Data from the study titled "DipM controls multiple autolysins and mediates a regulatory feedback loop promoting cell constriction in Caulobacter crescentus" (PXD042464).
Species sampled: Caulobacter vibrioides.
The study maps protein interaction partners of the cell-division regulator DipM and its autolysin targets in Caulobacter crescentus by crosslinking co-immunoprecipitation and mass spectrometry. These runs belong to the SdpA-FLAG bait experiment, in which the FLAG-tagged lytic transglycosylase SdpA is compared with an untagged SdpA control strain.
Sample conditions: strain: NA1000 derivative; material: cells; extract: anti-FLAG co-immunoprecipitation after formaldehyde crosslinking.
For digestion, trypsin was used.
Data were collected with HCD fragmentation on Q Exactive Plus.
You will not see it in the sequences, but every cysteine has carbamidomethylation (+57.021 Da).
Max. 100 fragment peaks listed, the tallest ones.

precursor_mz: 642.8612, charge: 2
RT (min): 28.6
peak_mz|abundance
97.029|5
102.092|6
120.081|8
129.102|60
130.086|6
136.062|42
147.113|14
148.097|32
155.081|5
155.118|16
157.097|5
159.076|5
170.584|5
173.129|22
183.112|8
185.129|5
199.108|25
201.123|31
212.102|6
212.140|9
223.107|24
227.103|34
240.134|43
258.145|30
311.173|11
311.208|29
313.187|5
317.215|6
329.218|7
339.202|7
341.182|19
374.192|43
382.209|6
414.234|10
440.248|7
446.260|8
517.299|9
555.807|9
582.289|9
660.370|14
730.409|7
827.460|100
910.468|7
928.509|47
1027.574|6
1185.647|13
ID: VGTVTPNVAQ[Deamidated]AVK - good, 95%
PTMs: deamidation on Q10 | Molecular formula: C56H97N15O19 | Calculated monoisotopic mass: 1283.7085 Da | Precursor error: -0.5 ppm | Protein: Large ribosomal subunit protein uL1 (rplA, B8H0P3) | Position in protein: 140-152 | Taxon: Caulobacter vibrioides
Explained peaks: y8 at 827.460; a2 at 129.102; y9 at 928.509; b3-H2O at 240.134; int TV at 201.123; b3 at 258.145; int TP at 199.108; int TV-CO at 173.129; y1 at 147.113; y12 at 1185.647; int PNV at 311.173; y8 2+ at 414.234; int PNVAQ[Deamidated]A at 582.289; y11-H2O 2+ at 555.807; y5 at 517.299; int TV-H2O at 183.112; y4 at 446.260; y7 at 730.409; b5-H2O at 440.248; b4-H2O at 339.202; y1-NH3 at 130.086; int PNVA at 382.209; int PN at 212.102; y3 at 317.215; y10 at 1027.574; b2 at 157.097; int GT at 159.076